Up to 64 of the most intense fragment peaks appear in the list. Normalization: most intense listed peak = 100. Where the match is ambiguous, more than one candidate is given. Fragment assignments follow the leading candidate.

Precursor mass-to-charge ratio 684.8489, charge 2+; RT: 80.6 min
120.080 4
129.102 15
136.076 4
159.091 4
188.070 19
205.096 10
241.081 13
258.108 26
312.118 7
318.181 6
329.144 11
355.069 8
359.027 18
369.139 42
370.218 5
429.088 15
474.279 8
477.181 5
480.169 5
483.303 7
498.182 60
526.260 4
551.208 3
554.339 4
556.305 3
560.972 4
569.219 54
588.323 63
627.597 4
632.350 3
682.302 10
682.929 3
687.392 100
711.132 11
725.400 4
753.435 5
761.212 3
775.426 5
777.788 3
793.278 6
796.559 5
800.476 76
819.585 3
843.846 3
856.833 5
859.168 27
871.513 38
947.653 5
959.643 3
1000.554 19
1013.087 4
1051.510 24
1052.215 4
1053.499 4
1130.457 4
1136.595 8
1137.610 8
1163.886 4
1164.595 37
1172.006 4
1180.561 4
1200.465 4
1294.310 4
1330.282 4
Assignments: y1 +W at 205.096; y2 +L at 318.181; y3 +R at 474.279; y4 +N at 588.323; y5 +V at 687.392; y6 +L at 800.476; y7 +A at 871.513; y8 +E at 1000.554; b2 +[Gln->pyro-Glu]-QE at 241.081; b3 +Q at 369.139; b4 +E at 498.182; b5 +A at 569.219; b6 +L at 682.302; b9 +VNR at 1051.510; b9++ at 526.260; b10 +L at 1164.595; b4-H2O at 480.169; b5-H2O at 551.208; a10 at 1136.595; int. EQ at 258.108; int. QEA at 329.144; int. VNR at 370.218; int. LVNR at 483.303; immonium W at 159.091
Top candidate: [Gln->pyro-Glu]-QEQEALVNRLW [99%]
Mods: cyclisation to pyroglutamate on the N-terminus
Bonds covered: 9 of 10
Organism: Homo sapiens
Observed mass: 1367.683 Da

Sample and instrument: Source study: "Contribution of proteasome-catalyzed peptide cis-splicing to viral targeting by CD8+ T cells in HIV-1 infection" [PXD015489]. organism=Homo sapiens. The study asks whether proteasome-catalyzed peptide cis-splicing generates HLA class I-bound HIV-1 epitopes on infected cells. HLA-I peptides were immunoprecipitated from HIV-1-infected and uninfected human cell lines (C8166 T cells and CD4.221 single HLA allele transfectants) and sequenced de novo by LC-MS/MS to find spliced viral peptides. Recorded for this sample: strain: C8166; material: T cell line cells; treatment: HIV-1 IIIB infection; extract: HLA class I-bound peptides (W6/32 immunoprecipitation). The peptides were not produced by a protease digestion step. Which instrument? Orbitrap Fusion Lumos.